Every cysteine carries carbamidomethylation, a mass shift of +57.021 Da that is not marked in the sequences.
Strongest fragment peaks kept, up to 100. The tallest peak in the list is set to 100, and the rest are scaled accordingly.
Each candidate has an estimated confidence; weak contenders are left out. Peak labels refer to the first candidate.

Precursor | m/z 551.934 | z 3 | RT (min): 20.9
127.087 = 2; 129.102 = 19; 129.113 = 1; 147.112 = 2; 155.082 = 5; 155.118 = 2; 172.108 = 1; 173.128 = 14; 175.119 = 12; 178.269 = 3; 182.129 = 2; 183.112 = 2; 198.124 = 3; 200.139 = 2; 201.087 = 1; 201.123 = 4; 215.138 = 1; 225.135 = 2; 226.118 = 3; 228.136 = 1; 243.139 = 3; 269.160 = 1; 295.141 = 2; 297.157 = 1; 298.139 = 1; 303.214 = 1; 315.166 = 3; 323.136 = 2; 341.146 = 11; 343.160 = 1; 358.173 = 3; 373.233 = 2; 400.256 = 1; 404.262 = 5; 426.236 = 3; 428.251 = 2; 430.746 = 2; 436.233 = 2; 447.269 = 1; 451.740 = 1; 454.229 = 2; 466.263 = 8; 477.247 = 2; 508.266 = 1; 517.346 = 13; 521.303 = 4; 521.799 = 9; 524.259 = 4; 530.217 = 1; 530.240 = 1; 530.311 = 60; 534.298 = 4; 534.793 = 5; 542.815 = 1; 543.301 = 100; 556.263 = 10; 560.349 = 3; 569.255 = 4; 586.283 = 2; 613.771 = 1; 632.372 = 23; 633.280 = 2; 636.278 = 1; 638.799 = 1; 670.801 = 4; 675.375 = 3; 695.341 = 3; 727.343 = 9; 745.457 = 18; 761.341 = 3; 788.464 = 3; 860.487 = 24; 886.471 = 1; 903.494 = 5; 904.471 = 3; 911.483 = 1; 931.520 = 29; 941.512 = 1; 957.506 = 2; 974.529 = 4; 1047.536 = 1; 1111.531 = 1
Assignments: 175.119: y1 +R | 636.278: y5 | 1111.531: y9 | 556.263: y9++ | 613.771: y10++ +D | 670.801: y11++ +N | 727.343: y12++ +I | 201.123: b2 +TV | 428.251: b4 +IN | 638.799: y11-CH4SO++ | 695.341: y12-CH4SO++ | 183.112: b2-H2O | 173.128: a2 | 400.256: a4 | 129.113: Imm-R
Match: TVINDPSYKENAM(ox)R (confidence 0.90)
Molecular formula: C69H112N20O25S; Matched intensity: 13%; From protein: UDP-glucuronosyltransferase (Ugt2b1, Q8R084); Precursor neutral mass: 1652.780 Da; Residues the ladder does not order: T1-V2, P6-K9, E10-M13

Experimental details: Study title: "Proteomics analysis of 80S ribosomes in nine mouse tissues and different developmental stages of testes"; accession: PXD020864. The biological material was derived from Mus musculus. Digestion: trypsin. MS instrument: Orbitrap Fusion Lumos | fragmentation: HCD.